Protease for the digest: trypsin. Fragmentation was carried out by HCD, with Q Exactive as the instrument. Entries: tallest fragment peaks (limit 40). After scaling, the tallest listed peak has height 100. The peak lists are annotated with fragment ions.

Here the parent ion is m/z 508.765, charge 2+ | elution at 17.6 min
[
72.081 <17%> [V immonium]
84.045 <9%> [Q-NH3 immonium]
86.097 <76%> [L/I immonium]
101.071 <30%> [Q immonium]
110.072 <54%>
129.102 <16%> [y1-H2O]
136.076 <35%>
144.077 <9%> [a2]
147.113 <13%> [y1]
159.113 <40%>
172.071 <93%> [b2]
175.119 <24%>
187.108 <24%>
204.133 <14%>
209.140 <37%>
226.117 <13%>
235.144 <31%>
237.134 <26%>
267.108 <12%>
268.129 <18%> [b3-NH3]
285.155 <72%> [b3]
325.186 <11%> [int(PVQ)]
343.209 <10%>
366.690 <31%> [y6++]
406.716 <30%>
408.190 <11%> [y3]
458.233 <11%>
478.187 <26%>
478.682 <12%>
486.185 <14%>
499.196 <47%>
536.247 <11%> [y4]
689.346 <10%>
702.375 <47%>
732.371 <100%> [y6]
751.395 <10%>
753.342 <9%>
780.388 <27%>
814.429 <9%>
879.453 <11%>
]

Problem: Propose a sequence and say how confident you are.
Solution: NGIPVQTC[Carbamidomethyl]K, very strong